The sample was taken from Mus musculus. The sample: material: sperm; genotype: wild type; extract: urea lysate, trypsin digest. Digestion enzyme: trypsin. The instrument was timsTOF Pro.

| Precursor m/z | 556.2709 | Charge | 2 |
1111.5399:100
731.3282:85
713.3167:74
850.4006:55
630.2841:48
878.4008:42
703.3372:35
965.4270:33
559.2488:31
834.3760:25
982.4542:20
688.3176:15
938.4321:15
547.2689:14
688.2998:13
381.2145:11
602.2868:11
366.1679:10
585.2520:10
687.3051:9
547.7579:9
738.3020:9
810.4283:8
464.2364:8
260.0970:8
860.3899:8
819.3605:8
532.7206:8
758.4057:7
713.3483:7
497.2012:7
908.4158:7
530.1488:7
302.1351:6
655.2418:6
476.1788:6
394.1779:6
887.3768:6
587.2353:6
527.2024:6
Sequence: (+57.02)-RTDEATFSK
Probability correct: 0.25
Could also be: RTD(+57.02)EATFSK, probability 0.20; RTDE(+57.02)ATFSK, probability 0.20
These differ only in where the modification sits.
Annotation for the leading candidate:
  302.1351 internal-EAT
  366.1679 b6++
  381.2145 y3
  547.2689 prec-H2O++
  547.7579 prec-NH3++
  559.2488 b4
  602.2868 a5
  630.2841 b5
  703.3372 a6
  713.3167 b6-H2O
  731.3282 b6
  850.4006 a7
  860.3899 b7-H2O
  878.4008 b7
  965.4270 b8
  1111.5399 prec